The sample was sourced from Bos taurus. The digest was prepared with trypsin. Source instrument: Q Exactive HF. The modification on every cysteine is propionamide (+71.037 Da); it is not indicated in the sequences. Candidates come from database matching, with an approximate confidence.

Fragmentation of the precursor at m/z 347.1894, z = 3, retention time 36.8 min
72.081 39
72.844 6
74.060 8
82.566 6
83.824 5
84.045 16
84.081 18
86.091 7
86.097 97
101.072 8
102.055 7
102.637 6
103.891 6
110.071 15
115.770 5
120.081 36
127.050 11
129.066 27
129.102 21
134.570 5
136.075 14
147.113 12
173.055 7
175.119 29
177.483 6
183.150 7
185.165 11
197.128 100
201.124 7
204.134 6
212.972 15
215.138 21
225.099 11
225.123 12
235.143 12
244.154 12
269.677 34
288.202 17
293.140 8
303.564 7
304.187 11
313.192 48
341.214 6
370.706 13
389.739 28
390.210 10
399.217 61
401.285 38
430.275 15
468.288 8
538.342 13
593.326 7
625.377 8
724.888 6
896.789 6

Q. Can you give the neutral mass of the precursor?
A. The calculation (m/z − 1.00728) × 3 returns 1038.546 Da.

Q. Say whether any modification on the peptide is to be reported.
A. No reportable modification.

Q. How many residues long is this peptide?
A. 9 amino acid residues.

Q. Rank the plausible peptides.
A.
1) EIGDSHLLR (0.99)

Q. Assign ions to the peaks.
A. 84.045: imm E-H2O | 86.097: imm L/I | 102.055: a1 | 110.071: imm H | 173.055: internal GD | 175.119: y1 | 215.138: a2 | 225.099: internal SH | 225.123: b2-H2O | 269.677: y4(2+) | 288.202: y2 | 304.187: y5-H2O(2+) | 313.192: y5(2+) | 370.706: y6(2+) | 390.210: y7-H2O(2+) | 399.217: y7(2+) | 401.285: y3 | 538.342: y4 | 625.377: y5

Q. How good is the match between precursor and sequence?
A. Referenced to the computed m/z of 347.1892, the error is +0.5 ppm.

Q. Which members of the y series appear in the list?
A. y1, y2, y3, y4, y5, y6 and y7.